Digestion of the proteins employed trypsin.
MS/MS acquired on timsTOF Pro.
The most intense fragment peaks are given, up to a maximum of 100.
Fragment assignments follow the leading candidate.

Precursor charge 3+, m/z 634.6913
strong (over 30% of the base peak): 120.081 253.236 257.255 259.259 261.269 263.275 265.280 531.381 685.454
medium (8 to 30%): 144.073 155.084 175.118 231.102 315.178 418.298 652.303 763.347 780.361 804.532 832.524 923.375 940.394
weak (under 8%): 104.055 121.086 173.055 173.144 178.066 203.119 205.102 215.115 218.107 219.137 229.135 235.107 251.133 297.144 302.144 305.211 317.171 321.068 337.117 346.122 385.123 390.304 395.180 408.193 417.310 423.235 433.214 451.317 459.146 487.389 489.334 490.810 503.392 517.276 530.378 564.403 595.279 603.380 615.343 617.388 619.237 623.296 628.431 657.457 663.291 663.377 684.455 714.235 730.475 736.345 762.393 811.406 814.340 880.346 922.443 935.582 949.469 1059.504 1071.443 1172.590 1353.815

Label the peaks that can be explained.
imm(F) = 120.081 | y1 = 175.118 | b3 = 617.388 | imm(F)+i = 121.086 | y5 = 615.343 | y7 = 922.443 | y8 = 1059.504 | b2 = 489.334 | y9 = 1172.590 | b4 = 730.475 | whole tag = 305.211 | y4-NH3(2+) = 251.133 | b6(2+) = 490.810

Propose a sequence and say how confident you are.
[TMTpro]-ALQLLHC[Carbamidomethyl]FPLETR
Confidence: fairly high
Next best: [TMTpro]-LAQLLHC[Carbamidomethyl]FPLETR, very low
The order of two neighbouring residues is in doubt.
Another precursor seems to contribute: [TMTpro]-IIPGFMC[Carbamidomethyl]QGGDFTR/3 at m/z 634.99, with y3 = 423.235 | b2 = 531.381 | y5 = 595.279 | b3 = 628.431 | y6 = 652.303 | b4 = 685.454 | y7 = 780.361 | b5 = 832.524 | y8 = 940.394